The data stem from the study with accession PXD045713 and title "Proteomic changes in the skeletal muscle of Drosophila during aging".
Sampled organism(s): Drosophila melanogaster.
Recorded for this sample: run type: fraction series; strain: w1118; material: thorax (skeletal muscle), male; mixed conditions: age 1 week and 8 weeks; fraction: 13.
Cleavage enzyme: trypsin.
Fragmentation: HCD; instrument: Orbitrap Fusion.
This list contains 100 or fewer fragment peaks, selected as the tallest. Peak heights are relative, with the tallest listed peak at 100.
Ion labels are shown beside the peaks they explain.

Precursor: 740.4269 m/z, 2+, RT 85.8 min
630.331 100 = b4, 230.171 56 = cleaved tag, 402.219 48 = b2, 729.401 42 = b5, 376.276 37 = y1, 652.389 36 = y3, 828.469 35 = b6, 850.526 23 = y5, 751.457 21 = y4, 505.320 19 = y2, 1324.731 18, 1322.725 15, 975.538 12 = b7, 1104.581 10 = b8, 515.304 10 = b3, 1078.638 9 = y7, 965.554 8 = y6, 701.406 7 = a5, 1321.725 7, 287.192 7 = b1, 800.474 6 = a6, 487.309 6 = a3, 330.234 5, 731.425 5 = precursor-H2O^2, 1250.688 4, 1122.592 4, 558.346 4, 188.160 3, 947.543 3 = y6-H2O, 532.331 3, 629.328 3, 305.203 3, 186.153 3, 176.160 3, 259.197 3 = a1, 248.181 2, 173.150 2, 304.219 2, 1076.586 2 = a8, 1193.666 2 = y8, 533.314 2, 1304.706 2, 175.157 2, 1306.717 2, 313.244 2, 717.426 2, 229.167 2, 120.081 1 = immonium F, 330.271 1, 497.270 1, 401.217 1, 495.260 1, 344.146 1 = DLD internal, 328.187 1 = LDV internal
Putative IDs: {"[TMT6plex]-GDLDVVFEK[TMT6plex]": "confident, 99%"}
Modified residues: a TMT 6/10/11-plex tag on the N-terminus and a TMT 6/10/11-plex tag on K9
Molecular formula: C62[13C]8H112N12[15N]2O20
Explained intensity: 84%
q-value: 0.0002